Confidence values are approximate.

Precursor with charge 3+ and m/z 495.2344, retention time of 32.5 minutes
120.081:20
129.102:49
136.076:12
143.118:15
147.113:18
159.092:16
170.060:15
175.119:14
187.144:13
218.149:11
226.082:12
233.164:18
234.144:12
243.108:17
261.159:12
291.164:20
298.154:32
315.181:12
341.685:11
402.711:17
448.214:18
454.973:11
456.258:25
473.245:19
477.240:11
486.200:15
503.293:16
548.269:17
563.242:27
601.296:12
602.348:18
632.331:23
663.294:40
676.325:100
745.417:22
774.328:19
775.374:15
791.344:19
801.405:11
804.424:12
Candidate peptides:
1. LFTTTEQDEQGSK 99%
Mods: none | Matched intensity: 30% | Bonds covered: 7 of 12 | Protein: Inositol 1,4,5-trisphosphate-gated calcium channel ITPR3 (ITPR3, Q14573) | Species: Homo sapiens | Precursor neutral mass: 1482.681 Da | Order not fixed by the main ion series: L1-F2, T3-E6, E9-Q10
Explained peaks: 120.081 imm(F), 129.102 y1-H2O, 147.113 y1, 233.164 a2, 234.144 y2, 261.159 b2, 291.164 y3, 548.269 y5, 663.294 y6, 774.328 y7-NH3, 791.344 y7

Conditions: The sample derives from Homo sapiens. The protein sample was treated with trypsin for digestion. Ions fragmented via HCD.